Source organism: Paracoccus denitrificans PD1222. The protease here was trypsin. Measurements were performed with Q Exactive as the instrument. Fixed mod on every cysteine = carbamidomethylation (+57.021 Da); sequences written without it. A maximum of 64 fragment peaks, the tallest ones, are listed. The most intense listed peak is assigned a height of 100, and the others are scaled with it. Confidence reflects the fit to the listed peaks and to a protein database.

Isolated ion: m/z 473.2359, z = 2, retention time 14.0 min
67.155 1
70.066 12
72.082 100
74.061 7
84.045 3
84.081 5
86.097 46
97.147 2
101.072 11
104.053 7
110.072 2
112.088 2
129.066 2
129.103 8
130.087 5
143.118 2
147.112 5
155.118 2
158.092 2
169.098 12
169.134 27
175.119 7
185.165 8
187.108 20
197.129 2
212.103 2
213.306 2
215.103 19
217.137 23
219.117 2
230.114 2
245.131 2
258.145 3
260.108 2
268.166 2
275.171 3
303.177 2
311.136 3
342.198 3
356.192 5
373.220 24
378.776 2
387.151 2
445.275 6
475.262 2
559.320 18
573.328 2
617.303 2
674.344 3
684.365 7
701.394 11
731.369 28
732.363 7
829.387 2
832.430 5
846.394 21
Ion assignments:
72.082,immonium V
731.369,y7
169.134,int. VP-CO
373.220,y3
846.394,y8
187.108,a2
215.103,b2
559.320,y5
70.066,immonium P
74.061,immonium T
175.119,y1
356.192,y3-NH3
674.344,y6
112.088,immonium R-NH3
158.092,y1-NH3
387.151,b4
197.129,int. VP
Assignment: VDGDSVPTR, 0.99
Chemical formula: C38H64N12O16
Mass error: +1.0 ppm
Share of listed intensity explained: 58%
Bond coverage: 6 of 8
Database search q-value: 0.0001
Protein's organism: Paracoccus denitrificans
Precursor neutral mass: 944.457 Da
Order not shown by the fragments: S5-V6, P7-T8